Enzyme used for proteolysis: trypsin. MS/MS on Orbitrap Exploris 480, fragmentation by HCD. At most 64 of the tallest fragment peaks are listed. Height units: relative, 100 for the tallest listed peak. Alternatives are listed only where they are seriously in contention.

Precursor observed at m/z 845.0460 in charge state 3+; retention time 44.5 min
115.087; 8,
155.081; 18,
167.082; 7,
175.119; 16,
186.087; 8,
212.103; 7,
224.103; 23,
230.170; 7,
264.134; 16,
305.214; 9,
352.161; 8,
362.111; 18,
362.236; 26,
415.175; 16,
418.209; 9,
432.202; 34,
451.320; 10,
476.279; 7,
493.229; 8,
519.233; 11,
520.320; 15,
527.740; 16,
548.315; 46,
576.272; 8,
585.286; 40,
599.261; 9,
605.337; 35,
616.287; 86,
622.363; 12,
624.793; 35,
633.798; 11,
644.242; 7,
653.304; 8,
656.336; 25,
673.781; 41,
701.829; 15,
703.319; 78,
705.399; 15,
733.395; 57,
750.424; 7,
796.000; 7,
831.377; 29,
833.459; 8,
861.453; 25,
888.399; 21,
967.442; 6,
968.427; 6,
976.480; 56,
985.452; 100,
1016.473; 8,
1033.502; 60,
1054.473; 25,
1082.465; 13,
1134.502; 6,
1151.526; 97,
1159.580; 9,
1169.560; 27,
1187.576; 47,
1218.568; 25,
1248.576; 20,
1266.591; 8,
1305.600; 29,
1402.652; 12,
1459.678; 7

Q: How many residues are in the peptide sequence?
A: Peptide length = 21 residues.

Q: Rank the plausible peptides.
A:
#1 [+304.2071]-GWGQQDGPGPPS[+79.9663]PGQSPSPC[+57.0215]R, 0.99

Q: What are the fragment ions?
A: {"155.08": "internal GP", "175.12": "y1", "186.09": "internal GQ", "212.10": "internal GPG", "305.21": "cleaved tag", "352.16": "y6 2+", "362.11": "internal PPS[+79.9663]", "362.24": "b1", "415.18": "y3-NH3", "432.20": "y3", "493.23": "y9 2+", "519.23": "y4", "520.32": "a2", "527.74": "y10-H3PO4 2+", "548.32": "b2", "576.27": "y11-H3PO4 2+", "599.26": "y5-NH3", "605.34": "b3", "616.29": "y5", "624.79": "y12-H3PO4 2+", "644.24": "internal PPS[+79.9663]PGQ", "653.30": "y13-H3PO4 2+", "673.78": "y12 2+", "701.83": "y14-H3PO4 2+", "703.32": "y6", "705.40": "a4", "733.40": "b4", "831.38": "y7", "833.46": "a5", "861.45": "b5", "888.40": "y8", "967.44": "y9-H2O", "968.43": "y9-NH3", "976.48": "b6", "985.45": "y9", "1016.47": "b7-NH3", "1033.50": "b7", "1054.47": "y10-H3PO4", "1151.53": "y11-H3PO4", "1159.58": "a9", "1169.56": "b9-H2O", "1187.58": "b9", "1248.58": "y12-H3PO4", "1305.60": "y13-H3PO4", "1402.65": "y14-H3PO4", "1459.68": "y15-H3PO4"}

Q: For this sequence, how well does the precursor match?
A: Against the calculated m/z of 845.0465, the error is -0.6 ppm.

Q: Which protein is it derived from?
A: Capping protein, Arp2/3 and myosin-I linker protein 2 (CARMIL2, Q6F5E8), residues 1304 to 1324.

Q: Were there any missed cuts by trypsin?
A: Zero.